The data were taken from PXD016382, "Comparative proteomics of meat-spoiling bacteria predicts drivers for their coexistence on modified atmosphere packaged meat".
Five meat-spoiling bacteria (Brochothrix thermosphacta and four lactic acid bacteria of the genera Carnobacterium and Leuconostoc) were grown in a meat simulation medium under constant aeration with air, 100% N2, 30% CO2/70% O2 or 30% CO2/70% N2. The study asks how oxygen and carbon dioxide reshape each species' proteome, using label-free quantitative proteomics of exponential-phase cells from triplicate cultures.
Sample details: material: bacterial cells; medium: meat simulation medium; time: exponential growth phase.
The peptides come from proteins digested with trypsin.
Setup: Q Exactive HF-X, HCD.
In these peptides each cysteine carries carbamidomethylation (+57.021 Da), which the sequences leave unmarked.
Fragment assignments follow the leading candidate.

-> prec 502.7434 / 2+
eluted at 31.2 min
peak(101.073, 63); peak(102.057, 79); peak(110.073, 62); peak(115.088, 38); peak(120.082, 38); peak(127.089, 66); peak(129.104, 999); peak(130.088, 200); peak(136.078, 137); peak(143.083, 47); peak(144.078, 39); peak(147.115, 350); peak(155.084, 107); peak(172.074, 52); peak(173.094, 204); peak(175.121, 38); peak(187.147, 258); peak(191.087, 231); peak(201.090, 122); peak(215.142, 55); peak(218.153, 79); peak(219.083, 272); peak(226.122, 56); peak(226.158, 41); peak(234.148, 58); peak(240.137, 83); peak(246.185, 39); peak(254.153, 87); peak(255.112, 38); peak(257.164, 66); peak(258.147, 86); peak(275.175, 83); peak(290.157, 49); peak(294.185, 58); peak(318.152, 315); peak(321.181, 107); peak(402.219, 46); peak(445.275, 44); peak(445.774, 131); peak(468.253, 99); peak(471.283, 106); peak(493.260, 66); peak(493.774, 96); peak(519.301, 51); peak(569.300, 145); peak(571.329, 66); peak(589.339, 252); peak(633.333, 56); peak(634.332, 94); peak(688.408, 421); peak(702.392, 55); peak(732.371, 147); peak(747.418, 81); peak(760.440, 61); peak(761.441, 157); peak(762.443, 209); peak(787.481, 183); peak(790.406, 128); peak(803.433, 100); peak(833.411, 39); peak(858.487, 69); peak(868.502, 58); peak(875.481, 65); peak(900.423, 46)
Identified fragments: y1 147.115, y2 234.148, y3 321.181, y4 468.253, y5 569.300, y6 732.371, y7 833.411, b2 172.074, y1-18 129.104, y1-17 130.088, b3-18 255.112, a2 144.078, Imm-F 120.082, Imm-Y 136.078
Likeliest peptide: NGTYTFSSK (confidence 99%)
Chemical formula: C44H65N11O16
Calculated monoisotopic mass: 1003.4611 Da
Precursor mass error: +11.1 ppm
Share of listed intensity explained: 31%
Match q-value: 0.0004
Organism: Carnobacterium maltaromaticum